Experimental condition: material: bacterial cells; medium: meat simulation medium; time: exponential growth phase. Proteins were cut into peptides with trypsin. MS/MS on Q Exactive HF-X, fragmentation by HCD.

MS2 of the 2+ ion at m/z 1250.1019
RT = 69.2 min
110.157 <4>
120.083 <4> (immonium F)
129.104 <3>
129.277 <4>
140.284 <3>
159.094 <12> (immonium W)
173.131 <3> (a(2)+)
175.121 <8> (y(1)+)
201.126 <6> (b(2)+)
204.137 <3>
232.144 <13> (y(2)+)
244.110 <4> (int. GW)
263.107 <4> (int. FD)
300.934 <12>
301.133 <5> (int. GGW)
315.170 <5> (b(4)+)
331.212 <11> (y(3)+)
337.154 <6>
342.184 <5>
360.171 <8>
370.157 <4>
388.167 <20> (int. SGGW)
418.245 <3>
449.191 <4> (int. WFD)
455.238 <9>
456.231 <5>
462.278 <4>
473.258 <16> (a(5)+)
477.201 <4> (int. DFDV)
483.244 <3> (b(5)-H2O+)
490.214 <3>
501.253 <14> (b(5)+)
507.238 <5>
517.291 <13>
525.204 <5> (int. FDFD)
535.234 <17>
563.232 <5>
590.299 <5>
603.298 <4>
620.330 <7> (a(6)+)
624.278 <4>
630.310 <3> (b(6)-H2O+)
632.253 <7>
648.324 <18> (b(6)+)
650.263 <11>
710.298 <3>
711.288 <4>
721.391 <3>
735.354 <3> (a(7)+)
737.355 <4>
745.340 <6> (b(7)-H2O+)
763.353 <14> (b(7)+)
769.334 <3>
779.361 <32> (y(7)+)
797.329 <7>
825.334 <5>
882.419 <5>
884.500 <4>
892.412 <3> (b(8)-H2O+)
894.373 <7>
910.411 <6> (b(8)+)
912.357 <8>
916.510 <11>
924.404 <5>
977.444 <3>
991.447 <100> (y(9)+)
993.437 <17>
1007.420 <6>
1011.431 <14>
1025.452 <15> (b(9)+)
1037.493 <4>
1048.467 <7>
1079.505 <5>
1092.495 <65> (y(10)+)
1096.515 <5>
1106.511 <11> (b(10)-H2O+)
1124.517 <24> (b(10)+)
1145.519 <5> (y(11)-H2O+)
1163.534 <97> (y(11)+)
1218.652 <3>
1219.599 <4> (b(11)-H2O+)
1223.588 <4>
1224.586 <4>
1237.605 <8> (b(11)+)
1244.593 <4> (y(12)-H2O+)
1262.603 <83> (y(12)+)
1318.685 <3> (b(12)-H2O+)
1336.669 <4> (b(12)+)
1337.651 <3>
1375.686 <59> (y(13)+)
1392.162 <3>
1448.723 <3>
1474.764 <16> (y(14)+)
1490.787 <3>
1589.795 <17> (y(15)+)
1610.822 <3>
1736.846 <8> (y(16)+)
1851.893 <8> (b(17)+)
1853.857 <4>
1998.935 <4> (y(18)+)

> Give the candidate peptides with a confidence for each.
ISGGWFDFDVIVATPDMMGEVGR [0.99]